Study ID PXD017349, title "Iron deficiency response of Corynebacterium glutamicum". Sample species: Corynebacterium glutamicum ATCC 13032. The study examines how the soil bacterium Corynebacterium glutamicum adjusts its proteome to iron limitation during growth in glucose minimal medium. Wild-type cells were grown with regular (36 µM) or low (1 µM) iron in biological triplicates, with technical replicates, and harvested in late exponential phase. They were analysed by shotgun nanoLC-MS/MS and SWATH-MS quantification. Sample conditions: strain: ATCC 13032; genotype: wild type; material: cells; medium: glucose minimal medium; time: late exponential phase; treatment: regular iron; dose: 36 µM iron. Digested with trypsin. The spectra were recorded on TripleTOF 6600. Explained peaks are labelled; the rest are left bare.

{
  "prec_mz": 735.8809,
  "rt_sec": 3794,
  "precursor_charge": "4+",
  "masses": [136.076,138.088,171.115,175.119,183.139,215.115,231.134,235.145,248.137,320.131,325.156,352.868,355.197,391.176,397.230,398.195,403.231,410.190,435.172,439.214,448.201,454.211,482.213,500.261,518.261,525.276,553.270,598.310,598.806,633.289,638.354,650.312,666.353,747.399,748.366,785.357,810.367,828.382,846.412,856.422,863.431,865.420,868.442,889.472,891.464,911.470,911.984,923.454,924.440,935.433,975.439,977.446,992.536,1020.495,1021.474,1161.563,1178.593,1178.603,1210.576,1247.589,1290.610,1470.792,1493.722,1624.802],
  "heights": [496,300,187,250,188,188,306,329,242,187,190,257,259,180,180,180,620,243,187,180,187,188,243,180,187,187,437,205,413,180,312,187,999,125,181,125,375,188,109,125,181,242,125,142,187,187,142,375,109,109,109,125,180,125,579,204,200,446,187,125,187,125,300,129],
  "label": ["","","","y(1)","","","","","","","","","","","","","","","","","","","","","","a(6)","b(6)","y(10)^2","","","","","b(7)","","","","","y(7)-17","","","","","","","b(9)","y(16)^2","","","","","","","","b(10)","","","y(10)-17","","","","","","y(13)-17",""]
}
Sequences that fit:
#1 LSSHGAIPQEVPTISVEPPRNPAQMER (90%)
Mods: none | Molecular formula: C126H206N38O41S | Calculated monoisotopic mass: 2939.4923 Da | Precursor mass error: +0.7 ppm | Share of listed intensity explained: 22% | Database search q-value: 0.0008 | Protein: Uroporphyrinogen-III synthase (Cgl0429, Q8NT81) | Protein's organism: Corynebacterium glutamicum | Measured neutral mass: 2939.494 Da | Stretches of unproven order: L1-A6, P8-Q9, P12-E17, P18-E26